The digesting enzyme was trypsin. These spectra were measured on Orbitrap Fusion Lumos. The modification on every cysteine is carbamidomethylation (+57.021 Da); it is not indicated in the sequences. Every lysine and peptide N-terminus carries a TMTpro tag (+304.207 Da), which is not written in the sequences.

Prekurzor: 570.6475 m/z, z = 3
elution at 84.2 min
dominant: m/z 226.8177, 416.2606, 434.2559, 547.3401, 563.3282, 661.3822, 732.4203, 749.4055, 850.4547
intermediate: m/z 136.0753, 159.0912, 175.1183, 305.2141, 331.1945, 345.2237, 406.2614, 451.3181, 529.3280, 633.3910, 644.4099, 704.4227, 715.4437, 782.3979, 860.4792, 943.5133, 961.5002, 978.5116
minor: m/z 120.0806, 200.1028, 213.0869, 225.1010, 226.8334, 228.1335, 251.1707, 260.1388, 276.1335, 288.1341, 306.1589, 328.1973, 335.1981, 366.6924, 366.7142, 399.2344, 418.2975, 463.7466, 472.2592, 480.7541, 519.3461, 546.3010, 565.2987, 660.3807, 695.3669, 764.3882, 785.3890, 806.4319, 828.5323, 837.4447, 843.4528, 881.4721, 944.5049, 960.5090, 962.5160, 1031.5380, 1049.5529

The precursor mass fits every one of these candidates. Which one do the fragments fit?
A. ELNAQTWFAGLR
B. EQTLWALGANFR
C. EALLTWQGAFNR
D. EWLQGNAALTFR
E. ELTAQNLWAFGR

ELNAQTWFAGLR, option A. b and y ions matched in the spectrum: 13 for A, 3 for B, 2 for C, 2 for D and 4 for E.

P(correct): 0.99
Peak assignments: 175.1183 is y(1), 345.2237 is y(3), 416.2606 is y(4), 563.3282 is y(5), 749.4055 is y(6), 850.4547 is y(7), 978.5116 is y(8), 1049.5529 is y(9), 434.2559 is b(1), 547.3401 is b(2), 661.3822 is b(3), 732.4203 is b(4), 860.4792 is b(5), 328.1973 is y(3)-NH3, 399.2344 is y(4)-NH3, 546.3010 is y(5)-NH3, 366.6924 is y(6)-NH3++, 960.5090 is y(8)-H2O, 480.7541 is y(8)-H2O++, 1031.5380 is y(9)-H2O, 529.3280 is b(2)-H2O, 843.4528 is b(5)-NH3, 943.5133 is b(6)-H2O, 944.5049 is b(6)-NH3, 406.2614 is a(1), 519.3461 is a(2), 633.3910 is a(3), 704.4227 is a(4), 200.1028 is int AQ, 228.1335 is int LN, 260.1388 is int TW-CO, 276.1335 is int FAG, 288.1341 is int TW, 120.0806 is imm. F, 159.0912 is imm. W, 305.2141 is intact tag